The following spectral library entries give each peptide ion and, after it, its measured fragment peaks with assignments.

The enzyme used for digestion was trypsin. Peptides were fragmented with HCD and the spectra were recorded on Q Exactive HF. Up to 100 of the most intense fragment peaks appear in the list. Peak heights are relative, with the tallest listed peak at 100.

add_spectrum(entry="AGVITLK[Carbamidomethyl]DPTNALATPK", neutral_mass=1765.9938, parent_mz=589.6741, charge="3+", x=[129.066, 129.103, 130.087, 136.076, 141.102, 143.118, 147.113, 157.134, 159.113, 169.097, 171.113, 173.128, 175.120, 183.113, 183.150, 185.129, 185.166, 186.088, 186.124, 187.108, 187.144, 197.129, 199.181, 200.139, 201.124, 210.026, 213.161, 214.120, 215.139, 217.082, 226.119, 226.155, 228.135, 230.115, 233.165, 240.135, 243.134, 244.166, 245.127, 246.156, 249.161, 256.129, 257.161, 259.092, 271.142, 282.182, 301.151, 301.186, 341.219, 345.216, 347.017, 376.194, 414.243, 478.793, 584.299, 591.328, 593.296, 600.377, 603.310, 606.834, 646.354, 652.351, 656.329, 663.377, 665.364, 669.386, 684.338, 696.372, 697.381, 700.367, 713.902, 714.413, 715.402, 722.371, 723.354, 724.337, 726.358, 740.366, 747.404, 748.385, 763.427, 767.387, 770.441, 771.431, 796.437, 803.396, 812.878, 813.368, 815.440, 820.390, 879.434, 895.498, 900.400, 912.515, 916.489, 939.558, 956.572, 1027.551, 1029.552, 1124.667], intensity=[7, 100, 14, 34, 14, 6, 14, 13, 7, 17, 7, 6, 34, 12, 8, 16, 13, 8, 23, 6, 24, 17, 6, 8, 17, 26, 6, 6, 34, 14, 20, 16, 52, 13, 13, 21, 14, 58, 6, 25, 6, 6, 5, 6, 7, 5, 12, 7, 5, 20, 6, 6, 7, 6, 17, 14, 7, 10, 20, 17, 20, 7, 7, 14, 6, 14, 5, 8, 26, 6, 16, 33, 6, 8, 16, 22, 6, 25, 7, 8, 5, 5, 8, 6, 6, 6, 13, 7, 17, 6, 8, 7, 28, 47, 6, 6, 19, 15, 6, 13], annotation=["b2", "y1-H2O", "y1-NH3", "", "", "", "y1", "", "", "", "", "", "", "", "", "", "", "", "", "", "", "", "", "a3", "", "", "", "", "", "", "", "y2-H2O", "b3", "", "", "", "", "y2", "", "", "", "", "", "", "", "", "", "", "b4", "y3", "", "", "", "", "", "", "", "y6", "", "y11++", "", "", "", "y12++", "", "", "", "", "y7-NH3", "", "y13++", "y7", "", "", "", "", "", "", "", "", "", "", "y14++", "", "", "", "", "", "", "", "", "y9-NH3", "", "y9", "", "", "", "y10", "", ""])
Assignment confidence: 85%